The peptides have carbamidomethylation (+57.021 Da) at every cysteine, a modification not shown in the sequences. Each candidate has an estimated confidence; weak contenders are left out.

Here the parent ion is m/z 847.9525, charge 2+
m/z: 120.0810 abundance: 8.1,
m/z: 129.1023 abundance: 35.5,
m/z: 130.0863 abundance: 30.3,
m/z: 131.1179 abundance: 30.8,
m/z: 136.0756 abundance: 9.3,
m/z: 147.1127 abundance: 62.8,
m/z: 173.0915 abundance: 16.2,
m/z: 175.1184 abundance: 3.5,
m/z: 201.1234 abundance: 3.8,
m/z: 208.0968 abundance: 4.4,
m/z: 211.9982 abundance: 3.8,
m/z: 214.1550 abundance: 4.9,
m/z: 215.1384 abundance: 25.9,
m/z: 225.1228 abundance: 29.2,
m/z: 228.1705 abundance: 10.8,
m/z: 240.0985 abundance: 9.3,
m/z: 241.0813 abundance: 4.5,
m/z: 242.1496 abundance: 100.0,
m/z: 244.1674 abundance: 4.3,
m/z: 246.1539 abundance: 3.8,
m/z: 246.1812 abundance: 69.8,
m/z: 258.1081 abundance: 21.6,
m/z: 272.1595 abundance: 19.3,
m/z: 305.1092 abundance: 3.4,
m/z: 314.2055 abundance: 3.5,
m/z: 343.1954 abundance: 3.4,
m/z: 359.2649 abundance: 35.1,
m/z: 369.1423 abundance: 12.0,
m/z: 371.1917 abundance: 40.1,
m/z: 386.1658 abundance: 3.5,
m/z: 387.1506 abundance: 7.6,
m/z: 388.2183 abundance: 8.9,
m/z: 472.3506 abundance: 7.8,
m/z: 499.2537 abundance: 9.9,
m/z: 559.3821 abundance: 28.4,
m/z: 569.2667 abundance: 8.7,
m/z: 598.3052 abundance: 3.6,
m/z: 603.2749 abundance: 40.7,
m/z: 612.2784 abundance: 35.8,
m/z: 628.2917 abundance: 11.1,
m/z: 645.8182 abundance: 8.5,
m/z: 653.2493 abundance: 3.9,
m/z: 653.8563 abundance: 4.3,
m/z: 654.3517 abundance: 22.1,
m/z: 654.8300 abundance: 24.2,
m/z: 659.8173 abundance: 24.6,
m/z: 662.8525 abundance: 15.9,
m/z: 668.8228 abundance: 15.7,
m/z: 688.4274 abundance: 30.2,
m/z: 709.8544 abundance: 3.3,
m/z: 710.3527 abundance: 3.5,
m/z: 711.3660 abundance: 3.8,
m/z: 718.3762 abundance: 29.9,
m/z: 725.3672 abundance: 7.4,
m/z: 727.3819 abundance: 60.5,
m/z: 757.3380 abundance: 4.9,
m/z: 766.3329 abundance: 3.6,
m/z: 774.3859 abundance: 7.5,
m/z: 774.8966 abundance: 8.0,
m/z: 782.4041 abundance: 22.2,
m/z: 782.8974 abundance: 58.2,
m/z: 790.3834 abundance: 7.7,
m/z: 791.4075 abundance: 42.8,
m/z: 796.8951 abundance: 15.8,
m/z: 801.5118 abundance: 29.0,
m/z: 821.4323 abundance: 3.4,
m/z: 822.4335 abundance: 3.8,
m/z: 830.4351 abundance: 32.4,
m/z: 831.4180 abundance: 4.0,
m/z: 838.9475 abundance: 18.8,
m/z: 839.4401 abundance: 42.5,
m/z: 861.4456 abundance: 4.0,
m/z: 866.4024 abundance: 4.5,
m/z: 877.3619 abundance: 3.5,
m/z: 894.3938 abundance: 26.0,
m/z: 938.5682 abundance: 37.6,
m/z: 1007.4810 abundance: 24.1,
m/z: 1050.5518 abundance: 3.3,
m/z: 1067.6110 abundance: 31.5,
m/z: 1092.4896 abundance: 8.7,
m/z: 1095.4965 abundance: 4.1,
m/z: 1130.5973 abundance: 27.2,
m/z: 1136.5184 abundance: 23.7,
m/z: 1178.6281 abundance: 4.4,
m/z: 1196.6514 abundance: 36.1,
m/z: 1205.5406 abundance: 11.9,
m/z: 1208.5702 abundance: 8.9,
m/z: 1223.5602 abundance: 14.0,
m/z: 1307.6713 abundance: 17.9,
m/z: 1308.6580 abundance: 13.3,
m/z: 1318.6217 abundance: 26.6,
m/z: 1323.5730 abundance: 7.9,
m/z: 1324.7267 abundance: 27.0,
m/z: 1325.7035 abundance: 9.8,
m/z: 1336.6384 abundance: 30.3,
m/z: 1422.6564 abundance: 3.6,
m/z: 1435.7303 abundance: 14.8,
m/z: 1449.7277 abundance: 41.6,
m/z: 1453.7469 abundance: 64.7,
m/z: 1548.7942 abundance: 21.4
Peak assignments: y1 = 147.1127 | y2 = 246.1812 | y3 = 359.2649 | y4 = 472.3506 | y5 = 559.3821 | y6 = 688.4274 | y7 = 801.5118 | y8 = 938.5682 | y9 = 1067.6110 | y10 = 1196.6514 | y11 = 1324.7267 | y11++ = 662.8525 | y12 = 1453.7469 | y12++ = 727.3819 | y13++ = 791.4075 | b2 = 242.1496 | b3 = 371.1917 | b4 = 499.2537 | b5 = 628.2917 | b6 = 757.3380 | b7 = 894.3938 | b8 = 1007.4810 | b9 = 1136.5184 | b10 = 1223.5602 | b10++ = 612.2784 | b11 = 1336.6384 | b11++ = 668.8228 | b12 = 1449.7277 | b12++ = 725.3672 | b13 = 1548.7942 | b13++ = 774.8966 | y1-H2O = 129.1023 | y1-NH3 = 130.0863 | y2-H2O = 228.1705 | y10-H2O = 1178.6281 | y11-NH3 = 1307.6713 | y11-H2O++ = 653.8563 | y11-NH3++ = 654.3517 | y12-H2O = 1435.7303 | y12-H2O++ = 718.3762 | y13-H2O++ = 782.4041 | y13-NH3++ = 782.8974 | b2-NH3 = 225.1228 | b7-NH3 = 877.3619 | b10-H2O = 1205.5406 | b10-H2O++ = 603.2749 | b11-H2O = 1318.6217 | b11-H2O++ = 659.8173 | a2 = 214.1550 | a3 = 343.1954 | a7 = 866.4024 | prec-H2O++ = 838.9475 | prec-NH3++ = 839.4401 | int SL = 201.1234 | int QE-H2O = 240.0985 | int QE = 258.1081 | int SLL = 314.2055 | int EQE-H2O = 369.1423 | int QEQ = 386.1658 | int EQE = 387.1506
Interpretation: IQEQEEHIESLLVK
Confidence: near certain, 99%
PTMs: none
Elemental formula: C74H123N19O26
Calculated mass: 1693.8887 Da
Error: +1.1 ppm
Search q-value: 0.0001
Species: Psylliodes chrysocephalus
Order not shown by the fragments: none

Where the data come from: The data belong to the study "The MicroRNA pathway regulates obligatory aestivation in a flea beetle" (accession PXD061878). Sample species: Psylliodes chrysocephalus. Peptides were produced with trypsin as the protease. The mass spectrometer used was Q Exactive, with HCD as the fragmentation method.